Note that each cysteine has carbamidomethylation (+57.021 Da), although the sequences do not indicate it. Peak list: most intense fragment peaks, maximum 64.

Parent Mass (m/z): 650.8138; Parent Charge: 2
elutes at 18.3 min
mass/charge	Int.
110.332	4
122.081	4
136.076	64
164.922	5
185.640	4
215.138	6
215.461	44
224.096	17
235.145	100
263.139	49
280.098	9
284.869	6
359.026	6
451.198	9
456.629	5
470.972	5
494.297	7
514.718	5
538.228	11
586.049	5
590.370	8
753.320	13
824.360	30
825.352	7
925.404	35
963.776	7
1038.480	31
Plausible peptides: {"YVITATNSCGSK": "99%"}
Chemical formula: C54H89N15O20S
Theoretical neutral mass: 1299.6129 Da
Explained intensity: 70%
Backbone bonds with an ion: 6 of 11
Source protein: Titin (Ttn, A2ASS6)
Protein positions: 16963-16974
Order not fixed by the main ion series: Y1-V2, T6-N7, C9-K12
Identified fragments: y4 = 451.198 | y5 = 538.228 | y7 = 753.320 | y8 = 824.360 | y9 = 925.404 | y10 = 1038.480 | b2 = 263.139 | a2 = 235.145 | internal IT = 215.138 | immonium Y = 136.076

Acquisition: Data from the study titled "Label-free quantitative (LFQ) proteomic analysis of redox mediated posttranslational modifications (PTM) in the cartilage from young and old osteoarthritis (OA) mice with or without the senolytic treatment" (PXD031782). In terms of species, the sample is from Mus musculus. The digest was prepared with trypsin. The data come from Q Exactive HF.